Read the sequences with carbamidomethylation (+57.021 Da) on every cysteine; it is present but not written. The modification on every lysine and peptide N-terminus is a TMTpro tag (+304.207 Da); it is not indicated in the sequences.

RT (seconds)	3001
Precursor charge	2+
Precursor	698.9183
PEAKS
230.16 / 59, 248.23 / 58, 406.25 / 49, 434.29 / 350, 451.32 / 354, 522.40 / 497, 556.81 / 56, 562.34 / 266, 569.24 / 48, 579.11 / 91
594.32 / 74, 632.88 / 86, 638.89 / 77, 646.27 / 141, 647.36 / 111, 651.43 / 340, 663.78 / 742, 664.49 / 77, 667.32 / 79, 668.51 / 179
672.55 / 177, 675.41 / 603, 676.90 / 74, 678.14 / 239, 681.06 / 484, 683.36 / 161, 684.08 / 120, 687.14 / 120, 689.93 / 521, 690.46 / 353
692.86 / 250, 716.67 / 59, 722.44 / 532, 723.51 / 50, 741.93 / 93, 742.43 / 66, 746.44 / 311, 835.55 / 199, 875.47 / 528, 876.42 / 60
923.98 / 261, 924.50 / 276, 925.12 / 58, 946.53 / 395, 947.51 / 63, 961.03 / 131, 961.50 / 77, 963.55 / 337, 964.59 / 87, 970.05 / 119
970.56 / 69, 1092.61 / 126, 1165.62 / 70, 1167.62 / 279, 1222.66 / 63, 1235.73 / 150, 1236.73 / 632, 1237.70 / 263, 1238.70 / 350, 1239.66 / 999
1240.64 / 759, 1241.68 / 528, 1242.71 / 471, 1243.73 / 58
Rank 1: EQIAEAK
How sure: 99%
Modified residues: only the fixed ones | Molecular formula: C49[13C]14H107N11[15N]4O19 | Calculated mass: 1395.8219 Da | Error: +0.1 ppm | Share of listed intensity explained: 36% | Backbone bonds with an ion: 6 of 6 | Protein match: UDP-N-acetylmuramoyl-tripeptide--D-alanyl-D-alanine ligase (murF, A0ABY3WR42) | Protein's organism: Streptomyces formicae | Neutral mass: 1395.822 Da
Peak identities: 406.25 a1 | 434.29 b1 | 451.32 y1 | 522.40 y2 | 562.34 b2 | 651.43 y3 | 675.41 b3 | 689.93 parent-H2O++ | 722.44 y4 | 723.51 y4 isotope | 746.44 b4 | 835.55 y5 | 875.47 b5 | 876.42 b5 isotope | 946.53 b6 | 947.51 b6 isotope | 963.55 y6 | 964.59 y6 isotope

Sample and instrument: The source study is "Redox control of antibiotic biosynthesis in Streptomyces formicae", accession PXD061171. The sample analysed here came from Streptomyces formicae. Experimental condition: material: whole-cell biomass; medium: SFM agar; time: 5 days growth. The protease used was trypsin. Spectra were recorded on Orbitrap Eclipse using CID fragmentation. Fragment masses are of low resolution, good to about 0.5 m/z.